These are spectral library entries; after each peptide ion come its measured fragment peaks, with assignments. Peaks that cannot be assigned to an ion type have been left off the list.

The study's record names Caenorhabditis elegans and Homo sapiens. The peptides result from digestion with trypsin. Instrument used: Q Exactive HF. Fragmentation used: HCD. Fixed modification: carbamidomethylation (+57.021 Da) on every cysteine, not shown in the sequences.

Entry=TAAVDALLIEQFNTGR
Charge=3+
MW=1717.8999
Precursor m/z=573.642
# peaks
120.081	27 Imm-F,
143.118	9 internal-AV-CO,
145.097	57 a2,
158.093	7 y1-NH3,
171.113	7 internal-AV,
173.092	49 b2,
175.119	15 y1,
185.129	3 internal-AL,
187.072	6 internal-DA,
199.181	15 internal-LL-CO,
215.139	10 internal-IE-CO,
216.099	5 internal-NT,
226.117	3 b3-H2O,
227.175	8 internal-LL,
232.140	14 y2,
240.098	18 internal-EQ-H2O,
243.135	10 internal-IE,
244.130	23 b3,
258.108	9 internal-EQ,
262.120	4 internal-FN,
276.136	3 internal-QF,
286.141	24 internal-AVD,
298.212	3 internal-ALL,
300.155	24 internal-DAL,
315.204	5 a4,
316.162	7 y3-NH3,
325.188	5 b4-H2O,
333.190	15 y3,
343.198	5 b4,
352.676	9 y6-H2O^2,
357.175	14 internal-AAVD,
363.164	3 internal-FNT,
399.222	4 internal-VDAL,
413.240	8 internal-DALL,
440.213	11 b5-H2O,
447.231	44 y4,
458.223	5 b5,
511.252	21 b6-H2O,
529.263	21 b6,
577.275	7 y5-NH3,
594.300	72 y5,
614.350	5 a7,
624.336	21 b7-H2O,
642.348	25 b7,
704.344	6 y6-H2O,
705.333	25 y6-NH3,
722.360	62 y6,
737.422	7 b8-H2O,
755.435	10 b8,
833.390	20 y7-H2O,
834.381	11 y7-NH3,
851.401	100 y7,
947.464	6 y8-NH3,
964.486	41 y8,
1059.559	3 y9-H2O,
1077.570	16 y9,
1190.652	3 y10
ID confidence: almost certain

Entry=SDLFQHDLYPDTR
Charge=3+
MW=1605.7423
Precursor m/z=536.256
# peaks
120.081	47 Imm-F,
136.076	66 Imm-Y,
158.093	4 y1-NH3,
175.072	16 a2,
175.119	25 y1,
203.067	15 b2,
244.627	13 y4^2,
259.140	4 y2-NH3,
276.167	100 y2,
316.151	7 b3,
366.178	4 internal-HDL,
381.152	4 internal-QHD,
391.195	7 y3,
488.247	29 y4,
508.745	7 y8^2,
528.224	5 internal-FQHD,
563.772	5 y9-H2O^2,
651.310	9 y5,
764.394	9 y6,
843.362	10 b7,
879.424	10 y7,
1016.482	8 y8
ID confidence: almost certain